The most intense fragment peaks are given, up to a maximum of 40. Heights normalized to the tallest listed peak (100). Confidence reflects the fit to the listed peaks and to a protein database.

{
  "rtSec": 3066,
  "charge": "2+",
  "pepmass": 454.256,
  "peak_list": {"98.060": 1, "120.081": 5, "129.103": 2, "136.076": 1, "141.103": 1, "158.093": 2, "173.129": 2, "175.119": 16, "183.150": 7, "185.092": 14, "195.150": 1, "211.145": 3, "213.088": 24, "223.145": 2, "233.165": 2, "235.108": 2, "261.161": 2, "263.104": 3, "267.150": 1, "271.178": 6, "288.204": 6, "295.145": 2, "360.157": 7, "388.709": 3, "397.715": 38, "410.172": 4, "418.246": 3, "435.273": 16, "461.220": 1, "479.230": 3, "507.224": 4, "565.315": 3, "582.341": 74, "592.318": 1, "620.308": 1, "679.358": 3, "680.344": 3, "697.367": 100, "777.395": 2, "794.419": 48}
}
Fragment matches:
120.081 immonium F
158.093 y1-NH3
175.119 y1
183.150 a2
185.092 int PD-CO
211.145 b2
213.088 int PD
233.165 int FI-CO
235.108 int DF-CO
261.161 int FI
263.104 int DF
267.150 int FF-CO
271.178 y2-NH3
288.204 y2
295.145 int FF
360.157 int PDF
388.709 y6-H2O++
397.715 y6++
410.172 int DFF
418.246 y3-NH3
435.273 y3
507.224 int PDFF
565.315 y4-NH3
582.341 y4
592.318 a5
620.308 b5
679.358 y5-H2O
680.344 y5-NH3
697.367 y5
777.395 y6-NH3
794.419 y6
Best hit: LPDFFIR
Certainty: near certain, 99%
Next best: none
Modifications: none | Chemical formula: C45H66N10O10 | Calculated mass: 906.4963 Da | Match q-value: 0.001 | Measured neutral mass: 906.497 Da | Order not fixed by the main ion series: none

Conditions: Conditions of this sample: organism: Pseudodiploria clivosa; material: coral nubbin (tissue with skeleton). Peptides were generated by digestion with trypsin. Instrument of acquisition: Orbitrap Fusion Lumos.